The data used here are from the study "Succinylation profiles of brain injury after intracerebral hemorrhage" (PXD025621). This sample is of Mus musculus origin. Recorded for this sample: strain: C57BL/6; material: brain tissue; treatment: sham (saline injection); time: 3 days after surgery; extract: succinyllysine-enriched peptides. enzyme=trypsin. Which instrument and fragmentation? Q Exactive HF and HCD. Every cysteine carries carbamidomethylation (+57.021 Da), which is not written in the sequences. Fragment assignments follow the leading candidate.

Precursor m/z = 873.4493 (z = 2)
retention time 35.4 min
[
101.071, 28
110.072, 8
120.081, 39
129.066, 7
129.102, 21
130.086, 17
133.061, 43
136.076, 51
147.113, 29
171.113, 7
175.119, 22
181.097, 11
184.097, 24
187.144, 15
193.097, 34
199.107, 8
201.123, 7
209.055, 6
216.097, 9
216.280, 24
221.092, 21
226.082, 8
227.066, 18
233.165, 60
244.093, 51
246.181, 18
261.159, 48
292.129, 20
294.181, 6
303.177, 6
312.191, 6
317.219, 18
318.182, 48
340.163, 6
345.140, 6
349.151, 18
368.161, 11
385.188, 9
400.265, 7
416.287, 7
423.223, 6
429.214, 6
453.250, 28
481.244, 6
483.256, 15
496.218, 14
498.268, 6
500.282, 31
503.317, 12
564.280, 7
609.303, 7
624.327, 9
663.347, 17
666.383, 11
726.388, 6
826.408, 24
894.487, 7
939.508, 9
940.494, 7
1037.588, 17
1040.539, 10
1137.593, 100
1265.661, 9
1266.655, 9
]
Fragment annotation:
ion	m/z
imm. Q	101.071
imm. F	120.081
imm. Y	136.076
internal PT-CO	171.113
y1	175.119
internal PT-H2O	181.097
internal GY-CO	193.097
internal PT	199.107
internal GY	221.092
a2	233.165
b2	261.159
internal YQ	292.129
internal PTI-H2O	294.181
internal PTI	312.191
b3	318.182
internal GYQ	349.151
internal FGY	368.161
a4	453.250
b4	481.244
y3-NH3	483.256
internal FGYQ	496.218
y3	500.282
b5	609.303
y9-H2O++	624.327
y4	663.347
y5	826.408
y7	1040.539
y8	1137.593
y9	1265.661
y9 13C	1266.655
Call: LFGYQPTIYYPK[Succinyl]R, 90%
Chemical formula: C85H120N18O22; Calculated monoisotopic mass: 1744.8825 Da; Bond coverage: 9 of 12; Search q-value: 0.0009; Order taken from the database: L1-F2, T7-I8, P11-K12